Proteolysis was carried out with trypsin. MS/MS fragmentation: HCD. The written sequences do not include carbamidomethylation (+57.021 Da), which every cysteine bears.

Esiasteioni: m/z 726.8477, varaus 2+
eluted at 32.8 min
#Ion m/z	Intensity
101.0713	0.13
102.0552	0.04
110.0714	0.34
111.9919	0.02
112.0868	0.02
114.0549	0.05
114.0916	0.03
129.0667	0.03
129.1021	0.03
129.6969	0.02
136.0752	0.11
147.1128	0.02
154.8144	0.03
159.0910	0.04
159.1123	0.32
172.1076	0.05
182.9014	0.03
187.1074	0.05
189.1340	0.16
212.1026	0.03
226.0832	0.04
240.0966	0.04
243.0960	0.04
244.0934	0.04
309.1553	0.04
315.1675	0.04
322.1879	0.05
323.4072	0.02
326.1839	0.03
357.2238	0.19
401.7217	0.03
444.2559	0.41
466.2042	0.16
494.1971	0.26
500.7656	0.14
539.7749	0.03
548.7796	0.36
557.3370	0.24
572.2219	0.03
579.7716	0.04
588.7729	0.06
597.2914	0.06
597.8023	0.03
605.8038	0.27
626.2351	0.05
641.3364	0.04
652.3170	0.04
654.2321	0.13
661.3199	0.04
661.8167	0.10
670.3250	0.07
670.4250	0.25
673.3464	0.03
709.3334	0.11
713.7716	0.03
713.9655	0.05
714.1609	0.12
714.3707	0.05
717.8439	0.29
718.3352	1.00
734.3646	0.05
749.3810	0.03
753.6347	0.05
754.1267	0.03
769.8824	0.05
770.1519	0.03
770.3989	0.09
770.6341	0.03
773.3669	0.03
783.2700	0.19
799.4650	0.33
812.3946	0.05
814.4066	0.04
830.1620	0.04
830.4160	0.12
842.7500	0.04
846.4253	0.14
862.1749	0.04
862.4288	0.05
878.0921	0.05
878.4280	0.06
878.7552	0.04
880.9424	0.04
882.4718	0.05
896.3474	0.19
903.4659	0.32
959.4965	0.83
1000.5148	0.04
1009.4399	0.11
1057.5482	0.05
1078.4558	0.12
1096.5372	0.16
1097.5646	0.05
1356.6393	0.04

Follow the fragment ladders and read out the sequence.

Precursor record: m/z 726.8477 | charge 2+ | neutral mass 1451.681 Da.

The y-ion series, read from the C-terminus, with a start of 19.018 (water plus a proton):
y? 189.1340: +170.1162 = a gap that may be A + V, or G + L/I (this step gives no order)
y? 357.2238: +168.0898 = a gap that may be A + P (this step gives no order)
y? 444.2559: +87.0321 = S
y? 557.3370: +113.0811 = L/I
y? 670.4250: +113.0880 = L/I
y? 799.4650: +129.0400 = E
y? 959.4965: +160.0315 = C(+57.02)
Delta (MH+ - last y): 493.19 = residues left unassigned

b fragments, read from the N-terminus, starting with one proton (1.007):
b1 114.0549: +113.0476 = A with the terminal +42.01
b2 243.0960: +129.0411 = E
b4 494.1971: +251.1011 = a gap that may be H + N (this step gives no order)
b5 654.2321: +160.0350 = C(+57.02)
b6 783.2700: +129.0379 = E
b7 896.3474: +113.0774 = L/I
b8 1009.4399: +113.0925 = L/I

That gives [Acetyl]-AE<gap 251.1011>CELLS<gap 168.0898><gap 170.1162>; these steps do not settle the rest. L is written for L/I.

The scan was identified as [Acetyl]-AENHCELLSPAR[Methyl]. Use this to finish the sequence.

251.1011: NH, 251.102 by calculation
168.0898: PA, 168.090 by calculation
170.1162: R[Methyl], 170.117 by calculation
Its calculated mass is 1451.683 Da, and the precursor gives 1451.681.

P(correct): 99%
Peak labels: 189.1340 y(1), 357.2238 y(3), 444.2559 y(4), 557.3370 y(5), 670.4250 y(6), 799.4650 y(7), 959.4965 y(8), 548.7796 y(9)++, 605.8038 y(10)++, 670.3250 y(11)++, 114.0549 b(1), 243.0960 b(2), 494.1971 b(4), 654.2321 b(5), 783.2700 b(6), 896.3474 b(7), 1009.4399 b(8), 172.1076 y(1)-NH3, 539.7749 y(9)-H2O++, 597.2914 y(10)-NH3++, 661.3199 y(11)-H2O++, 661.8167 y(11)-NH3++, 1078.4558 b(9)-H2O, 466.2042 a(4), 626.2351 a(5), 717.8439 parent-H2O++, 718.3352 parent-NH3++, 226.0832 internal EN-H2O, 244.0934 internal EN, 102.0552 imm(E), 110.0714 imm(H)